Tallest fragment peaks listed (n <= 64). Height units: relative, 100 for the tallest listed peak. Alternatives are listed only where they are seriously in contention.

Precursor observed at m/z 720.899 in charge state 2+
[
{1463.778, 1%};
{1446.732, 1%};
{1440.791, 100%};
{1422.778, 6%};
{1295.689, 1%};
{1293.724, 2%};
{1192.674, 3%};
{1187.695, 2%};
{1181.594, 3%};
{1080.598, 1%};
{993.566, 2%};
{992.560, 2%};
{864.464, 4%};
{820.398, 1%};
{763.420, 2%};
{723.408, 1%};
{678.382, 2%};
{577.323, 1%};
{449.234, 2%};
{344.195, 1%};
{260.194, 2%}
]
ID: FTISKTSTTVDLK
Estimated probability: 99%
Elemental formula: C64H109N15O22; Calculated mass: 1439.7872 Da; Intensity explained: 89%; Cleavages seen: 6 of 12; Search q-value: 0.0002; Neutral mass: 1439.783 Da
Explained peaks: 1440.791 (parent+); 864.464 (y8+); 1181.594 (b11+); 1192.674 (y11+); 1293.724 (y12+); 763.420 (y7+); 993.566 (y9+ 13C); 449.234 (b4+); 260.194 (y2+); 678.382 (b6+); 992.560 (y9+); 577.323 (b5+); 344.195 (b3-H2O+)

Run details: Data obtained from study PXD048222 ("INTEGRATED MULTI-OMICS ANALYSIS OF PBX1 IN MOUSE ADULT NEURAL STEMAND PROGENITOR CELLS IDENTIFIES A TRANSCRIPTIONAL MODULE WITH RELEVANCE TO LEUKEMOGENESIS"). Organism(s): Mus musculus. Proteins were cut into peptides with trypsin. The spectra were recorded on timsTOF Pro 2. The peak lists were processed by MaxQuant, which moves fragments of known charge to their 1+ m/z.